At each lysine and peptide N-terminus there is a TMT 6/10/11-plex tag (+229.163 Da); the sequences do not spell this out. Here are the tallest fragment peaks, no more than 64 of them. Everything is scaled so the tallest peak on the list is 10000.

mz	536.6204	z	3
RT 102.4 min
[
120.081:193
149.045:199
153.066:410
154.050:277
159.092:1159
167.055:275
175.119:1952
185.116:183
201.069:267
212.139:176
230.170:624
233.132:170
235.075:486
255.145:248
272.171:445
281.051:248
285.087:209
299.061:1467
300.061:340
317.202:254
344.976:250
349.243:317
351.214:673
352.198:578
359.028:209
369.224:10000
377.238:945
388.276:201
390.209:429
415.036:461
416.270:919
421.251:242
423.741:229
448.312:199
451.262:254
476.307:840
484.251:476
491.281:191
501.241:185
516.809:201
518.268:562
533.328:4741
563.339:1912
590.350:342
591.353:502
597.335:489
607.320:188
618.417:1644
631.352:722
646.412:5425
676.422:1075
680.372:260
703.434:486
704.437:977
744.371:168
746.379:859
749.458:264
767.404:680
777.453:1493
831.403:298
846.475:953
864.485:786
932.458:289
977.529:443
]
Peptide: FVGLMSM(+15.99)IDPPR, firm
Modifications: oxidation on M7; Formula: C69[13C]4H119N16[15N]O19S2; Monoisotopic mass: 1606.8414 Da; Bond coverage: 11 of 11; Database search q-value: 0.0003
Fragment ions: 120.081: imm. F; 175.119: y1; 185.116: y3²⁺; 230.170: whole tag; 235.075: internal SM(+15.99); 255.145: y2-NH3; 272.171: y2; 349.243: a1; 351.214: y3-H2O; 352.198: y3-NH3; 369.224: y3; 377.238: b1; 448.312: a2; 476.307: b2; 484.251: y4; 533.328: b3; 597.335: y5; 618.417: a4; 646.412: b4; 680.372: y6-CH4SO; 744.371: y6; 749.458: a5; 767.404: y7-CH4SO; 777.453: b5; 831.403: y7; 846.475: b6-H2O; 864.485: b6

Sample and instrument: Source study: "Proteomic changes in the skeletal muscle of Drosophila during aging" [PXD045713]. Organism(s): Drosophila melanogaster. The enzyme used for digestion was trypsin. Fragment spectra were generated by HCD and measured on Orbitrap Fusion.